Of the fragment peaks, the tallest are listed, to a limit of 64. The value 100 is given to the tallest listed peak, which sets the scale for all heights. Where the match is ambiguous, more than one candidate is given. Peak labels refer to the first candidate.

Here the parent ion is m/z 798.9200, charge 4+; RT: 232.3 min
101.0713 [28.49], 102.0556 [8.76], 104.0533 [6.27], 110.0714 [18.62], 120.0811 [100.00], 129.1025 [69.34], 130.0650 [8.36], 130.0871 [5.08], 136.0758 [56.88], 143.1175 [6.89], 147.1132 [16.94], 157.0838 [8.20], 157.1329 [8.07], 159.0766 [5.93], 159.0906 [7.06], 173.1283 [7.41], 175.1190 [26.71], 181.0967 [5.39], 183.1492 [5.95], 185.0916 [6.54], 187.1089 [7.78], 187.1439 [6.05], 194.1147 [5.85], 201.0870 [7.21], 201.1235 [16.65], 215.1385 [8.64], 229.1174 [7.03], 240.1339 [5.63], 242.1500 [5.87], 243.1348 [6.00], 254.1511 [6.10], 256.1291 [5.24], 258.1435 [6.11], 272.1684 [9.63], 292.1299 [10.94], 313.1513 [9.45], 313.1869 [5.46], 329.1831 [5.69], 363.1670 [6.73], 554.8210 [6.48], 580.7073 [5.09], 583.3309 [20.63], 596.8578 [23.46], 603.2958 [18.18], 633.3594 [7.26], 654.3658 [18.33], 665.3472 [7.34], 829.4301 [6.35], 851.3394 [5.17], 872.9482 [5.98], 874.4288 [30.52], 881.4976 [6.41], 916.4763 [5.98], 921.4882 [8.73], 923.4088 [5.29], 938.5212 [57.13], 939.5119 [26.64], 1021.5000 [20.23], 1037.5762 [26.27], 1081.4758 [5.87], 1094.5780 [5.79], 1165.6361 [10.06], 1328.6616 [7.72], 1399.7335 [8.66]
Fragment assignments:
| m/z | ion |
|---|---|
| 175.1190 | y1 |
| 583.3309 | y5 |
| 654.3658 | y6 |
| 881.4976 | y8 |
| 938.5212 | y9 |
| 1037.5762 | y10 |
| 1165.6361 | y11 |
| 1399.7335 | y13 |
| 874.4288 | b8 |
| 1021.5000 | b9 |
| 921.4882 | y9-NH3 |
| 603.2958 | b11-H2O 2+ |
| 159.0766 | int(AS) |
| 187.1089 | int(SV) |
| 187.1439 | int(TL-CO) |
| 215.1385 | int(TL) |
| 240.1339 | int(ASV-H2O) |
| 242.1500 | int(LAG) |
| 243.1348 | int(LE) |
| 258.1435 | int(ASV) |
| 292.1299 | int(YQ) |
| 313.1869 | int(QAL) |
| 329.1831 | int(ASVA) |
| 363.1670 | int(AYQ) |
| 101.0713 | immonium Q |
| 102.0556 | immonium E |
| 104.0533 | immonium M |
| 110.0714 | immonium H |
| 120.0811 | immonium F |
| 136.0758 | immonium Y |
Interpretation: KALEETMAFTTQALASVAYQVGNLAGHTLR as its M+1 isotope (high)
Modifications: none
Chemical formula: C140H227N39O44S
Calculated monoisotopic mass: 3190.6445 Da
Share of listed intensity explained: 61%
Bond coverage: 10 of 29
Protein: ABI gene family member 3 (ABI3, Q9P2A4)
Measured neutral mass: 3191.651 Da (M+1 peak)
Stretches of unproven order: K1-A8, T10-V17, A18-Y19, N23-L24, G26-L29

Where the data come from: Sample: Homo sapiens. Recorded for this sample: material: peripheral blood mononuclear cells; treatment: untreated control; extract: cytoplasmic proteins; method: LC-MS/MS, Q Exactive. The proteins were cleaved with trypsin. Fragmentation | HCD.